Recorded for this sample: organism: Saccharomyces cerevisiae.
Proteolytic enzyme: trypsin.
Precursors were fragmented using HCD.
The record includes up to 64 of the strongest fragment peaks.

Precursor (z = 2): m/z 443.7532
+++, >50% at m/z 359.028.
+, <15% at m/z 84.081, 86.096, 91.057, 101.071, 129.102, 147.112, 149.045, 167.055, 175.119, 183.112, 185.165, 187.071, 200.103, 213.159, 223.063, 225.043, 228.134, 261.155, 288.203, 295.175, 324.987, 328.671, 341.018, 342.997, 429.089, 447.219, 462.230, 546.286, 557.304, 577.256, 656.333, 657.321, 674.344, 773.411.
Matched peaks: 147.112 (y1+), 261.155 (y2+), 447.219 (y4+), 546.286 (y5+), 674.344 (y6+), 773.411 (y7+), 213.159 (b2+), 129.102 (y1-H2O+), 656.333 (y6-H2O+), 657.321 (y6-NH3+), 328.671 (y6-H2O++), 185.165 (a2+), 84.081 (immonium K-NH3), 86.096 (immonium L/I), 101.071 (immonium Q)
Best hit: IVQVGENK
Certainty: almost certain, 99%
Mods: none
Theoretical neutral mass: 885.4920 Da
Mass error: -0.2 ppm
Matched intensity: 23%
Precursor neutral mass: 885.492 Da